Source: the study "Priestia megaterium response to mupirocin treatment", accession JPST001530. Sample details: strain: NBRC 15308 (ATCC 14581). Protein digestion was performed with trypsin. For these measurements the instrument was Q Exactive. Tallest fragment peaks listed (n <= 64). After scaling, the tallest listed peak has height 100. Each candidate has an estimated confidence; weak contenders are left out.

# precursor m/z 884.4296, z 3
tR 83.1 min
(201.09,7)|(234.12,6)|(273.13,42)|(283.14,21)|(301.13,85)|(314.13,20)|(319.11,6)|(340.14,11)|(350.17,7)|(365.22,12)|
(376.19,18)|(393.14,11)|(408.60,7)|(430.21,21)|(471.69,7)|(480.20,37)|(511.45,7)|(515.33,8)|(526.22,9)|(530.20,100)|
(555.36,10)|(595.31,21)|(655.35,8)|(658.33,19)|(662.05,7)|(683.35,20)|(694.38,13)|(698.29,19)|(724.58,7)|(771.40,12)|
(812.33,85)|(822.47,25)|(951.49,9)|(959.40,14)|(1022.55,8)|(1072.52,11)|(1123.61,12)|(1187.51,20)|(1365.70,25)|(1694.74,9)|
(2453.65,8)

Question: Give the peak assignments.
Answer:
y_3 +AFK 365.22
y_5 +TE 595.31
y_6 +V 694.38
y_7 +K 822.47
y_9 +AE 1022.55
y_14 1365.70
y_14(2+) 683.35
b_2 +HY 301.13
b_5 +GGD 530.20
b_6(2+) +P 314.13
b_7 +A 698.29
b_8 +N 812.33
b_9 +F 959.40
b_9(2+) 480.20
b_11 +LD 1187.51
b_3-H2O 340.14
b_9-NH3(2+) 471.69
a_2 273.13
internal AE 201.09
internal PAN 283.14
internal FLD 376.19
internal YGGD 393.14
internal PANF 430.21

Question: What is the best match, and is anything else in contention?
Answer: HYGGDPANFLDVGGGATAEKVTEAFK (prob. 0.99)